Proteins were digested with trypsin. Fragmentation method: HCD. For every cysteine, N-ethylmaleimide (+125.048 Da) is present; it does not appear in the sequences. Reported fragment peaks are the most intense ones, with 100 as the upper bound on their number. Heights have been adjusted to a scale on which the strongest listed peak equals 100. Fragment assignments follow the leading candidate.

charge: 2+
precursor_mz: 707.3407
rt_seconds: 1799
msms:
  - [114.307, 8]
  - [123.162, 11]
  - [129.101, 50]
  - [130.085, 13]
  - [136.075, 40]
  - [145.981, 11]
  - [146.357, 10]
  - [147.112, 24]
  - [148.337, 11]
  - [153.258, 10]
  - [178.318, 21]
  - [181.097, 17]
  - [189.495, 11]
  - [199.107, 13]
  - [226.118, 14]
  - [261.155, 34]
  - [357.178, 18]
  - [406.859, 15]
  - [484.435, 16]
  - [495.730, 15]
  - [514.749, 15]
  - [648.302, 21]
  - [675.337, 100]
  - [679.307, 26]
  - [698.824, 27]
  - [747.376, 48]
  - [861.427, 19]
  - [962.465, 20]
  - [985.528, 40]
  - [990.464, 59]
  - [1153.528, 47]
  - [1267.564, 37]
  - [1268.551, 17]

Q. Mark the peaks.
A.
y1	147.112
y2	261.155
b5	648.302
b6	747.376
b7	861.427
b8	990.464
b8 2+	495.730
b9	1153.528
b10	1267.564
y1-H2O	129.101
y1-NH3	130.085
a8	962.465
precursor-NH3 2+	698.824
Imm-Y	136.075

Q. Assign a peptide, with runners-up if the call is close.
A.
1. RAEQYVNEYNK 0.99